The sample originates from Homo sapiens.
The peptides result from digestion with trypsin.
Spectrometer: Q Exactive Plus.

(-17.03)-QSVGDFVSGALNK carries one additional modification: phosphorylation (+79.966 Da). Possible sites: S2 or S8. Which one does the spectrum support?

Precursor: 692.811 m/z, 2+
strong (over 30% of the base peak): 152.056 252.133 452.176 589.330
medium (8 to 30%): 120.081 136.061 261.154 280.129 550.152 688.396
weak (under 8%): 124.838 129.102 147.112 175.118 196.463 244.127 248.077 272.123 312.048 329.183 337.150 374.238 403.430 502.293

The assignment to S2 agrees with b5 at 550.152, y6 at 589.330 and y7 at 688.396, while the assignment to S8 does not. The modified site is S2, giving (-17.03)-QS(+79.97)VGDFVSGALNK.

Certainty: almost certain
What each peak is: 589.330 [y6]; 452.176 [b5-H3PO4]; 280.129 [b3-H3PO4]; 120.081 [imm F]; 688.396 [y7]; 261.154 [y2]; 550.152 [b5]; 337.150 [b4-H3PO4]; 374.238 [y3]; 147.112 [y1]; 502.293 [y5]; 129.102 [y1-H2O]; 244.127 [y2-NH3]; 272.123 [int VGD]; 329.183 [int SGAL]